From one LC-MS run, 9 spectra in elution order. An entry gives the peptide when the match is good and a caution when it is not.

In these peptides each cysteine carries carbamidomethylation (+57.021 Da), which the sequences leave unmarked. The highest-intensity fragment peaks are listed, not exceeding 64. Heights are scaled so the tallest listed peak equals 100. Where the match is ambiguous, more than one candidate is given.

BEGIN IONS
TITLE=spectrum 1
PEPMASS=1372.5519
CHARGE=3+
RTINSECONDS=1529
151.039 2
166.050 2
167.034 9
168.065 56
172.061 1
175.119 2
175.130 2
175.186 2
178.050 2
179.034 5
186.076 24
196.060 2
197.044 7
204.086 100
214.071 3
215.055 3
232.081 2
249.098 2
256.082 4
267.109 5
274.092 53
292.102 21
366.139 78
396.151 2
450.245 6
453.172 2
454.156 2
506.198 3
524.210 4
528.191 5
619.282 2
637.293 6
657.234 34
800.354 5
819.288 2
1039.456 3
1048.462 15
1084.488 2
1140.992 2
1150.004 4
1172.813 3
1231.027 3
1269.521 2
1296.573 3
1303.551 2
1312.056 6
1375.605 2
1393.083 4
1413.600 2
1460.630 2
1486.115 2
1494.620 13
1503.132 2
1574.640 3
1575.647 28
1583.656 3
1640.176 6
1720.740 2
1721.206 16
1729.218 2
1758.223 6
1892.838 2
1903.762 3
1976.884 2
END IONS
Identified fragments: 175.12 y1 +R; 450.25 y3 +FQ; 267.11 b2 +EH; 396.15 b3 +E; 453.17 b4 +G; 524.21 b5 +A; 637.29 b6 +I; 800.35 b7 +Y; 249.10 b2-H2O; 506.20 b5-H2O; 619.28 b6-H2O; 168.07 ox HexNAc-2H2O; 186.08 ox HexNAc-H2O; 204.09 ox HexNAc; 366.14 ox HexHexNAc; 528.19 ox Hex2HexNAc; 1048.46 Y1++; 1150.00 Y2++; 1231.03 Y3++; 1312.06 Y4++; 1393.08 Y5++; 1892.84 Y0
Suggested sequence: EHEGAIYPDNTTDFQR carrying about 2223 Da of N-glycan of unsettled composition [strong]

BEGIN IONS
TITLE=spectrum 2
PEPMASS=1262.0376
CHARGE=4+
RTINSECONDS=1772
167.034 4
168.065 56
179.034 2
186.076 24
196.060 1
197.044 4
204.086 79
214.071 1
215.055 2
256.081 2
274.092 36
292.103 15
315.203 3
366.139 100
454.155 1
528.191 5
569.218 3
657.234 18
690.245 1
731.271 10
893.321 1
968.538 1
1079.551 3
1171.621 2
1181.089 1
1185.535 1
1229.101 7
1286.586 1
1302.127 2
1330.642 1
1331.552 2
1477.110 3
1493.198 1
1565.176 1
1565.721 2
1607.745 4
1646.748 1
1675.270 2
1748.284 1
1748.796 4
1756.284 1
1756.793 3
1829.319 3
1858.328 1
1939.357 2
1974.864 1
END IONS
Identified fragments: none made
Suggested sequence: not identified

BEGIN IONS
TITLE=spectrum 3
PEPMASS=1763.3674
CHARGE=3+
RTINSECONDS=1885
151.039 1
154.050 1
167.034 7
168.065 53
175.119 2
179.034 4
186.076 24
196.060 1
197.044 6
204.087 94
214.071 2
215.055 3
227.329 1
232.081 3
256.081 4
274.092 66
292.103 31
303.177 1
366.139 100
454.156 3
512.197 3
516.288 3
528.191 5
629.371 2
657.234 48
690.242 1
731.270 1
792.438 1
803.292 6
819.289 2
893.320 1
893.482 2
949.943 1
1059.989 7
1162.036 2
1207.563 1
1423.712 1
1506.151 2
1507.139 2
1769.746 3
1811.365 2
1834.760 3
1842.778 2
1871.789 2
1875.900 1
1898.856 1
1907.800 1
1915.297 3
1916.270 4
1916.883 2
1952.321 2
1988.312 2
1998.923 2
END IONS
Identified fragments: none made
Suggested sequence: unassigned

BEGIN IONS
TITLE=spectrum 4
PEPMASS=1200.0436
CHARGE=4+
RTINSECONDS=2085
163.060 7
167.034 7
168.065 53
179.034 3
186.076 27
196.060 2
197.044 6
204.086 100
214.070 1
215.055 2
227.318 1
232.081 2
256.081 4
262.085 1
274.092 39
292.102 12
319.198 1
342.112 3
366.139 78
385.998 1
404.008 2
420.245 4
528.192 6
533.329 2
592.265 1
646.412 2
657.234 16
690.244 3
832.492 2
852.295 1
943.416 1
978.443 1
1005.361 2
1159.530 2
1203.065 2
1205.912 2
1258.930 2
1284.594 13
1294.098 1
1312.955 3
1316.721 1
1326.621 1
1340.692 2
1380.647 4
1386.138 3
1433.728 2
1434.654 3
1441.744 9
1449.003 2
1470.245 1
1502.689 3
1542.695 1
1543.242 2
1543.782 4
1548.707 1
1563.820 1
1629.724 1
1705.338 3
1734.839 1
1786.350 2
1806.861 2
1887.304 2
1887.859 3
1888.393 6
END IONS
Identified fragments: 319.20 y3 +TAK; 420.25 y4 +T; 533.33 y5 +L; 646.41 y6 +L; 832.49 y7 +W; 1316.72 y11; 592.27 b5; 168.07 ox HexNAc-2H2O; 186.08 ox HexNAc-H2O; 204.09 ox HexNAc; 274.09 ox NeuAc-H2O; 292.10 ox NeuAc; 366.14 ox HexHexNAc; 528.19 ox Hex2HexNAc; 657.23 ox HexHexNAcNeuAc; 1441.74 Y1++; 1705.34 Y4++; 1786.35 Y5++
Suggested sequence: MVSHHN[+2116.7564]LTTGATLINEQWLLTTAK picked at isotope +1 [strong]
Modified residues: an N-glycan of composition HexNAc5Hex5NeuAc1 on N6; Calculated mass: 4795.1414 Da; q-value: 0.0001

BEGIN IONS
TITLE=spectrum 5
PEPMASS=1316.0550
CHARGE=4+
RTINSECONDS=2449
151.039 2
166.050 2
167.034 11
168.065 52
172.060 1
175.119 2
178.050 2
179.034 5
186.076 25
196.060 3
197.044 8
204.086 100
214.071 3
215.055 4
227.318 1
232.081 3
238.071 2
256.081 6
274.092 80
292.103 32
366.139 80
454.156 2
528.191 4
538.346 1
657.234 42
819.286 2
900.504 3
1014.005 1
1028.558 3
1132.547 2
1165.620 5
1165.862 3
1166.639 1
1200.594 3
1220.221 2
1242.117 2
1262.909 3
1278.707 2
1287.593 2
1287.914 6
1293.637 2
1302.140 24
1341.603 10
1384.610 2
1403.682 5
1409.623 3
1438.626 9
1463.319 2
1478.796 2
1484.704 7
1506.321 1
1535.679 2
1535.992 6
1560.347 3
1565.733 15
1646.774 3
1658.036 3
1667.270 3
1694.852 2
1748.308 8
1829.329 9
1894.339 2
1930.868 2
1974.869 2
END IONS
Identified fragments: 175.12 y1 +R; 538.35 y4 +HLL; 900.50 y7 +SFQ; 1028.56 y8 +Q; 1165.62 y9 +H; 1278.71 y10 +I; 1478.80 y12 +AE; 1694.85 y14 +SE; 168.07 ox HexNAc-2H2O; 186.08 ox HexNAc-H2O; 204.09 ox HexNAc; 274.09 ox NeuAc-H2O; 292.10 ox NeuAc; 366.14 ox HexHexNAc; 528.19 ox Hex2HexNAc; 657.23 ox HexHexNAcNeuAc; 1200.59 Y0++; 1302.14 Y1++; 1403.68 Y2++; 1484.70 Y3++; 1565.73 Y4++
Suggested sequence: FN[+2861.0001]LTETSEAEIHQSFQHLLR [strong]
Modified residues: an N-glycan of composition HexNAc5Hex6NeuAc3 on N2; Calculated mass: 5260.1870 Da; Mass error: +0.7 ppm; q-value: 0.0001

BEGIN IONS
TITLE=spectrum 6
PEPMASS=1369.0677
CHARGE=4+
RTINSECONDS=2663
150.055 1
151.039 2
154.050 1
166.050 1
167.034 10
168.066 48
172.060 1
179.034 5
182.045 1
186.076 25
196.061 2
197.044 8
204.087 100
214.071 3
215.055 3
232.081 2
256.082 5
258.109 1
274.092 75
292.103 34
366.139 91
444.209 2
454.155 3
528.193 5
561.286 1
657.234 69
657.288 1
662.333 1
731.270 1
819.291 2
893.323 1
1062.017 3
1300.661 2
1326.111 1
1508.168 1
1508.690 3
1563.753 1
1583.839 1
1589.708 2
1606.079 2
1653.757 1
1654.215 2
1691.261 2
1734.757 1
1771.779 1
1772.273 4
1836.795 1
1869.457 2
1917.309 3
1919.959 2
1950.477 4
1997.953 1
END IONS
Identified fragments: none made
Suggested sequence: no reliable match

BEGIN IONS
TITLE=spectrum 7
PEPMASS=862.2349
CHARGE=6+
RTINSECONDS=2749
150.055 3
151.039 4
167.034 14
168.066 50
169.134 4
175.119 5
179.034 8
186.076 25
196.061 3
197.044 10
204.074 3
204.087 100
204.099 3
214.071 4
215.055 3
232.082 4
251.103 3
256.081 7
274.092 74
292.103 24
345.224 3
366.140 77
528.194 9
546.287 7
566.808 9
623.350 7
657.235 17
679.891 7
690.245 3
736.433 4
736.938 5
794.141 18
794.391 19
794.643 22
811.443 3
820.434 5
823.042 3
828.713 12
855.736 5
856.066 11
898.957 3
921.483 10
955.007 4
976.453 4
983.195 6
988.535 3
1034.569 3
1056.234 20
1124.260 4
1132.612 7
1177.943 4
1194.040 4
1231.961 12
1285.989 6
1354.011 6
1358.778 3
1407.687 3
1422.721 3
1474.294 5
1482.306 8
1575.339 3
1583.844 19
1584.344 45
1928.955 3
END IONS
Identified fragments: 175.12 y1 +R; 345.22 y3 +GL; 820.43 y7; 921.48 y8 +T; 1034.57 y9 +L; 1132.61 b10; 566.81 b10++; 623.35 b11++ +L; 1358.78 b12 +L; 679.89 b12++; 736.43 b13++ +L; 168.07 ox HexNAc-2H2O; 186.08 ox HexNAc-H2O; 204.09 ox HexNAc; 274.09 ox NeuAc-H2O; 292.10 ox NeuAc; 366.14 ox HexHexNAc; 528.19 ox Hex2HexNAc; 657.24 ox HexHexNAcNeuAc; 988.54 Y0+++; 1056.23 Y1+++; 1177.94 Y3+++; 1231.96 Y4+++; 1285.99 Y5+++; 1482.31 Y0++; 1583.84 Y1++; 736.94 b13++ 13C; 1584.34 Y1++ 13C
Suggested sequence: LSLHRPALEDLLLGSEAN[+2204.7724]LTCTLTGLR [strong]
Modified residues: an N-glycan of composition HexNAc4Hex5NeuAc2 on N18; Calculated mass: 5167.3634 Da; Mass error: +0.4 ppm; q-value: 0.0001

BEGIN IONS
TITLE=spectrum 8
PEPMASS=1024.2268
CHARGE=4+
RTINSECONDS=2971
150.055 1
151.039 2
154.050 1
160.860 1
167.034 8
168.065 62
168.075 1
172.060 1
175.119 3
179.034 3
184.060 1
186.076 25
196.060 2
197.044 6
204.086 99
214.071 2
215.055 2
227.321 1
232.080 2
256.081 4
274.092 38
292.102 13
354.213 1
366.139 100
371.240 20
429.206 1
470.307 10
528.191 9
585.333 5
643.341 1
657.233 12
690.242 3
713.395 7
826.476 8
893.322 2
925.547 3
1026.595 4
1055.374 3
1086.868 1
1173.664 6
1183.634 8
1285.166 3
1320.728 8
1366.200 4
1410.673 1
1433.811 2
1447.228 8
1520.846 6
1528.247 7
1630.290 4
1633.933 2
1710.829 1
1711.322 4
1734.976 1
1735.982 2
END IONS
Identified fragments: 175.12 y1 +R; 371.24 y3 +PV; 470.31 y4 +V; 585.33 y5 +D; 713.40 y6 +Q; 826.48 y7 +L; 925.55 y8 +V; 1026.60 y9 +T; 1173.66 y10 +F; 1320.73 y11 +F; 1433.81 y12 +L; 1520.85 y13 +S; 1633.93 y14 +L; 1734.98 y15 +T; 429.21 b4; 643.34 b6 +TL; 354.21 y3-NH3; 168.07 ox HexNAc-2H2O; 186.08 ox HexNAc-H2O; 204.09 ox HexNAc; 366.14 ox HexHexNAc; 528.19 ox Hex2HexNAc; 1183.63 Y1++; 1285.17 Y2++; 1366.20 Y3++; 1447.23 Y4++; 1528.25 Y5++; 1735.98 y15 13C
Suggested sequence: VSNQTLSLFFTVLQDVPVR carrying about 1931 Da of N-glycan of unsettled composition [strong]

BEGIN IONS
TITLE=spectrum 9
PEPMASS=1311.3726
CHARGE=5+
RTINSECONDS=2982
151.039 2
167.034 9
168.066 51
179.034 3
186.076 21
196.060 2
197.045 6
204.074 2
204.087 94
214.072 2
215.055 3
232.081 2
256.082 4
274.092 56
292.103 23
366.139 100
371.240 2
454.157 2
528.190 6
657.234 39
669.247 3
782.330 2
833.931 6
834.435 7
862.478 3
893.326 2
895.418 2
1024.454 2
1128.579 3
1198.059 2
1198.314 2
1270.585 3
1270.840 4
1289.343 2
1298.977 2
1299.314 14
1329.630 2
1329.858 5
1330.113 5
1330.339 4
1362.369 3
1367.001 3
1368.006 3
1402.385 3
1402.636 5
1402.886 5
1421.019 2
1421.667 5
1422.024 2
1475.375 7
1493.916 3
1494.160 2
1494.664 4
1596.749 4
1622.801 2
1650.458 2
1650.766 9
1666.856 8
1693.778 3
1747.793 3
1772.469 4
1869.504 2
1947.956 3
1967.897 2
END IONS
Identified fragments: none made
Suggested sequence: none found

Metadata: Experimental condition: material: plasma. Enzymatic digestion was performed using trypsin. Fragmentation method: HCD.